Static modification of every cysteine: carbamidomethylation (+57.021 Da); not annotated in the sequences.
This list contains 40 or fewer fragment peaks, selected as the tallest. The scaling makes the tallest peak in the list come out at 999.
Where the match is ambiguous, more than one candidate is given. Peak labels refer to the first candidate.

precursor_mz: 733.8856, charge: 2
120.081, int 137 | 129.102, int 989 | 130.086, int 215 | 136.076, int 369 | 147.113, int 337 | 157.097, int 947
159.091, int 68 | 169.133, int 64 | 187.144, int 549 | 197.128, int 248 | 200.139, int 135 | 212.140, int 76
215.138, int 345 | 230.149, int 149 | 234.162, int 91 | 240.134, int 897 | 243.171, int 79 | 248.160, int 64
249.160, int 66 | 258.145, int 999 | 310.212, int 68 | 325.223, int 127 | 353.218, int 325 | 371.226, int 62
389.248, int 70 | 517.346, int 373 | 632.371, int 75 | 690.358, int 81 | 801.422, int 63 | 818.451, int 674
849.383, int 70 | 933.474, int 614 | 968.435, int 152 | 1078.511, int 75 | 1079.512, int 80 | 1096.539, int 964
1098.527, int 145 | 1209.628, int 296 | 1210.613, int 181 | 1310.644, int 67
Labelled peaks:
  147.113 y1 +K
  248.160 y2 +T
  517.346 y4 +RL
  632.371 y5 +D
  818.451 y6 +W
  933.474 y7 +D
  1096.539 y8 +Y
  1209.628 y9 +I
  157.097 b1 +(carb)-L
  258.145 b2 +T
  371.226 b3 +I
  130.086 y1-NH3
  801.422 y6-NH3
  1079.512 y8-NH3
  240.134 b2-H2O
  353.218 b3-H2O
  129.102 a1
  230.149 a2
  187.144 TI-CO internal
  197.128 TI-H2O internal
  215.138 TI internal
  136.076 Y immonium
  159.091 W immonium
Likeliest peptide: (carb)-LTIYDWDRLTK, high
PTMs: carbamylation on the N-terminus
Chemical formula: C67H103N17O20
Intensity explained: 85%
Taxon: Homo sapiens
Order not fixed by the main ion series: R8-L9

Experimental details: Origin (species): Homo sapiens. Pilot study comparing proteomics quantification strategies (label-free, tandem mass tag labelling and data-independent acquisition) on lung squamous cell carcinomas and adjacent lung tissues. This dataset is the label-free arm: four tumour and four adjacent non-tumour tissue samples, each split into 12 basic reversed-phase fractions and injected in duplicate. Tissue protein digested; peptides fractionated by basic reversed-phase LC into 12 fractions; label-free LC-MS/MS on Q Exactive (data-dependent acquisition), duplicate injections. Sample conditions: material: lung tissue; clinical group: lung squamous cell carcinoma tumor; method: label-free LC-MS/MS, Q Exactive, basic reversed-phase fractionation; fraction: bRPLC fraction 07. Proteins were cut into peptides with trypsin. Note that fragmentation was by HCD.